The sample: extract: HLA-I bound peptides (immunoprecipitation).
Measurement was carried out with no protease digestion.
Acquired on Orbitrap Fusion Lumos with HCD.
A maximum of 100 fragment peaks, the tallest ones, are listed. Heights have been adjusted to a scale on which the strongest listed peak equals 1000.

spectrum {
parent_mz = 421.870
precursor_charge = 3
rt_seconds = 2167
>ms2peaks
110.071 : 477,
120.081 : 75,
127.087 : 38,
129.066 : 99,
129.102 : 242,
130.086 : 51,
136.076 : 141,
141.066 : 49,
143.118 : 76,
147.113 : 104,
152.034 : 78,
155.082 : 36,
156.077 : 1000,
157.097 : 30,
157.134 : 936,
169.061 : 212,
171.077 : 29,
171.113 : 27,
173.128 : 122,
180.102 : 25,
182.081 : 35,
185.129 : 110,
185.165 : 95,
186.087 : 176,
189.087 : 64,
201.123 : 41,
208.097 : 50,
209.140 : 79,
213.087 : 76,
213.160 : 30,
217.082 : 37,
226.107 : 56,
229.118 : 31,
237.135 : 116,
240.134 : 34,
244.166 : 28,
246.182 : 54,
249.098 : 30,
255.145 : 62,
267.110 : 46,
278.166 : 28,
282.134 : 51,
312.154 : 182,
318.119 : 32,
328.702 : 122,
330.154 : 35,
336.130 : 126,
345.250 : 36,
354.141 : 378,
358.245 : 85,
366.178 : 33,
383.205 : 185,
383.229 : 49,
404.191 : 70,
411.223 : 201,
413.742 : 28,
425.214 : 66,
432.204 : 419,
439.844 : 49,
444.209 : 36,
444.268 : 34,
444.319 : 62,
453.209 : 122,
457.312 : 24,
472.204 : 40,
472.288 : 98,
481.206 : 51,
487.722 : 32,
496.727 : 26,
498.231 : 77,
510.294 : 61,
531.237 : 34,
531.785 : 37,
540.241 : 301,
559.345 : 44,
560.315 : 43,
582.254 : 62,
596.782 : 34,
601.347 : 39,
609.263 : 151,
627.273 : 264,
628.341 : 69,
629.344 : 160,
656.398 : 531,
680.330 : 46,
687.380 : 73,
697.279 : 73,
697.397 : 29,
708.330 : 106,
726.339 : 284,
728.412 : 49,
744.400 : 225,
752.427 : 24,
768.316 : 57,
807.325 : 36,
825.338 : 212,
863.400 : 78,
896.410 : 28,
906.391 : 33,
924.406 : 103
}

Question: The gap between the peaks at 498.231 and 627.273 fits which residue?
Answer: Observed difference: 129.042. Matching residue: glutamate (E). Residue mass: 129.043.

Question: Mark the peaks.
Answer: 156.077: y1; 255.145: y2; 383.205: y4; 498.231: y5; 627.273: y6; 726.339: y7; 863.400: y8; 432.204: y8^2; 496.727: y9^2; 540.241: y10^2; 596.782: y11^2; 185.129: b2; 237.135: y2-H2O; 609.263: y6-H2O; 708.330: y7-H2O; 487.722: y9-H2O^2; 531.237: y10-H2O^2; 157.134: a2; 244.166: a3; 129.066: internal-AG; 129.102: internal-GV-CO; 157.097: internal-GV; 173.128: internal-IS-CO; 189.087: internal-SE-CO; 201.123: internal-IS; 217.082: internal-SE; 229.118: internal-VE; 249.098: internal-EH-H2O; 267.110: internal-EH; 336.130: internal-SEH-H2O; 354.141: internal-SEH; 366.178: internal-EHV; 453.209: internal-SEHV; 481.206: internal-HVED; 110.071: imm(H)

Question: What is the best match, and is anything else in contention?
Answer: AISEHVEDAGVH [confident, 99%]

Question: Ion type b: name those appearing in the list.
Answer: b2.

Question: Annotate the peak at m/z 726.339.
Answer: m/z 726.339: y7, the last 7 residues (VEDAGVH), charge 1+.

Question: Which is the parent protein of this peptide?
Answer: Carbamoyl-phosphate synthase [ammonia], mitochondrial (CPS1, P31327), residues 1191 to 1202.